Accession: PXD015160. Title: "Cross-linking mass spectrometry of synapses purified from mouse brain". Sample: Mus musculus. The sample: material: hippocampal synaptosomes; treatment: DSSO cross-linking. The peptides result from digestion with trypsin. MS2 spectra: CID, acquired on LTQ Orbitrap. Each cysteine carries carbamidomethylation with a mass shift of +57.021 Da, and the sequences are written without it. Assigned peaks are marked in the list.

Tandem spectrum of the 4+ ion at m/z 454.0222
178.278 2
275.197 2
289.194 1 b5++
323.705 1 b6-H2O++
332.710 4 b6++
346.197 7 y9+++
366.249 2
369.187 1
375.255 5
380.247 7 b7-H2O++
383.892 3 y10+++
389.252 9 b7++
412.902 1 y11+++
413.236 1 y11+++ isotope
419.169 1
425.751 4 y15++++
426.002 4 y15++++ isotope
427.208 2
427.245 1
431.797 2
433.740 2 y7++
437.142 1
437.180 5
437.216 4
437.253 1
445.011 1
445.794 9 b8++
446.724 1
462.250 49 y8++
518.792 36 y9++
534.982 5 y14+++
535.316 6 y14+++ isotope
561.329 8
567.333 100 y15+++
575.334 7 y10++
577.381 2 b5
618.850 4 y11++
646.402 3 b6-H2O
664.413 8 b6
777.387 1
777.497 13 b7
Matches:
1) IPRPLSLIGSTLRFDK - high
PTMs: none; Intensity explained: 87%; Bonds covered: 7 of 15; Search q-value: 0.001; Stretches of unproven order: R3-L5, S10-K16